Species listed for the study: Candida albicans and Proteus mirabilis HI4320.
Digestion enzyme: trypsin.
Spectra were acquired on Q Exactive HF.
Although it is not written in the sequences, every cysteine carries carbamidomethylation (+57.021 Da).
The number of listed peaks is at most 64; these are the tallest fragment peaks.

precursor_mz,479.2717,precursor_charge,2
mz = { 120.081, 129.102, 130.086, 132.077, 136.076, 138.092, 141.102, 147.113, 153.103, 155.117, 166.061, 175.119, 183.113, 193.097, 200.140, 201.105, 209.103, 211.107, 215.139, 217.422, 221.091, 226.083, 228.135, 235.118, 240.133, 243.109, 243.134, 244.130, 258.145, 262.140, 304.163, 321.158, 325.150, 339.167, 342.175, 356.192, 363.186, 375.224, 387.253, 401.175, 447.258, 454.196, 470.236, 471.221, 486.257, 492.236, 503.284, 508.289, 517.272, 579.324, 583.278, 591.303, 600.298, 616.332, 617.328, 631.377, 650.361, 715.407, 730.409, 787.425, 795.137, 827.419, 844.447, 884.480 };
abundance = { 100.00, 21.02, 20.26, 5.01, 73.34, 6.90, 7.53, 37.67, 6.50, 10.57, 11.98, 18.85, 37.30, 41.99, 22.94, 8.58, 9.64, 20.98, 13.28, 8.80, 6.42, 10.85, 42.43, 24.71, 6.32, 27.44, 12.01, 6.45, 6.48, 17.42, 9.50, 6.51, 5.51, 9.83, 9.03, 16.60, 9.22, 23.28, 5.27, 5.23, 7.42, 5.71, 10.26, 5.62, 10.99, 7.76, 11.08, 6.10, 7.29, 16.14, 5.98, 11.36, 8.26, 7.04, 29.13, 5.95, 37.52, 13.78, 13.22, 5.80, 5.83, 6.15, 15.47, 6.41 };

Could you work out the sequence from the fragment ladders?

Precursor: m/z 479.2717; charge: 2+; neutral mass: 956.529 Da.

Reading from the C-terminal end, the y series starts at water plus a proton (19.018):
y1 147.113: +128.095 = K
y2 262.140: +115.027 = D
y3 375.224: +113.084 = L/I
y4 503.284: +128.060 = Q
y5 617.328: +114.044 = N
y6 730.409: +113.081 = L/I
y7 844.447: +114.038 = N
Beyond the last y ion, up to the whole peptide (MH+): 113.09 = L/I

Peptide: ININQLDK | calculated mass: 956.529 Da. Telling L from I takes more than these masses.

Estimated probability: 0.99
Peak labels:
129.102: y(1)-H2O
130.086: y(1)-NH3
147.113: y(1)
200.140: a(2)
211.107: b(2)-NH3
228.135: b(2)
244.130: y(2)-H2O
262.140: y(2)
342.175: int NIN
356.192: int INQ
375.224: y(3)
470.236: int NINQ
471.221: int NQLD
486.257: y(4)-NH3
503.284: y(4)
600.298: y(5)-NH3
617.328: y(5)
730.409: y(6)
827.419: y(7)-NH3
844.447: y(7)
Probably co-isolated: GYISEPHAAVAYR, 3+, precursor 478.58. Ions: y(1) 175.119, b(2) 221.091, y(4) 508.289, y(5) 579.324, y(6) 650.361, y(7) 787.425, y(8) 884.480